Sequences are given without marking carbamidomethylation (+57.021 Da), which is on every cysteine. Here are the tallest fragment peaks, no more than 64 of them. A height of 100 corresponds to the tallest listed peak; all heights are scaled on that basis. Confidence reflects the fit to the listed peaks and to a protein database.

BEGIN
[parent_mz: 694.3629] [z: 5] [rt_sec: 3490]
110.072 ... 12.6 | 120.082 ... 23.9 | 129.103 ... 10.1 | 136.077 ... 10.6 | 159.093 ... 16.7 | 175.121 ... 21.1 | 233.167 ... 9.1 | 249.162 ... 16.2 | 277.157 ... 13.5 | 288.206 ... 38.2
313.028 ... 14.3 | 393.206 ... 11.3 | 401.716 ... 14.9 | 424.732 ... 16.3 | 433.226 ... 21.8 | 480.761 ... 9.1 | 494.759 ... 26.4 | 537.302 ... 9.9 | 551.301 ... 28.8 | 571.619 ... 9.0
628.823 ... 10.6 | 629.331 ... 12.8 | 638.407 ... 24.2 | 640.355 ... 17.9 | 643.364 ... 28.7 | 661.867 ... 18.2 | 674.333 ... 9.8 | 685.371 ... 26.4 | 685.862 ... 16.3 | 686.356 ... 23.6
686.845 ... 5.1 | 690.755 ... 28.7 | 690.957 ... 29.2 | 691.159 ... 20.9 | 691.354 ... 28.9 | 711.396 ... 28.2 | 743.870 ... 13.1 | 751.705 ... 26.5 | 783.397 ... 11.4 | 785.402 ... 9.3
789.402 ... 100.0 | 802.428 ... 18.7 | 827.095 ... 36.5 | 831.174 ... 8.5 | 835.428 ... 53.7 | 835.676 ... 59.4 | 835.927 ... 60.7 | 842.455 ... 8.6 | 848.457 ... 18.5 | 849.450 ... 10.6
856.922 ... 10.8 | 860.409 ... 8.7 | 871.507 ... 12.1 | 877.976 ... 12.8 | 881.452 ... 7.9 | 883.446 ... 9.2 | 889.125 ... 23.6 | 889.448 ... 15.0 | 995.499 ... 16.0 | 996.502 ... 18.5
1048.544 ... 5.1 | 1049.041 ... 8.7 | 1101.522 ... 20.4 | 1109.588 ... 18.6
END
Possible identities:
1. LIRTGFDWLLSRPEAPEDFQTFHASLQHR (prob. 90%)
Mods: none | Molecular formula: C158H235N45O44 | Mass error: +7.1 ppm | Bonds covered: 12 of 28 | Protein match: Archaemetzincin-1 (AMZ1, Q400G9) | Position in protein: 59-87 | Species: Homo sapiens | Precursor neutral mass: 3466.778 Da
Fragment matches:
mz,ion
175.121,y1
640.355,y5
711.396,y6
848.457,y7
424.732,y7²⁺
686.356,y11²⁺
743.870,y12²⁺
856.922,y14²⁺
571.619,y14³⁺
751.705,y19³⁺
789.402,y20³⁺
827.095,y21³⁺
889.125,y22³⁺
995.499,y25³⁺
690.957,precursor-NH3⁵⁺
110.072,Imm-H
120.082,Imm-F
159.093,Imm-W
691.159,precursor-NH3⁵⁺ M+1
691.354,precursor-NH3⁵⁺ M+2

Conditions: Species of origin: Homo sapiens. Fragmentation = HCD.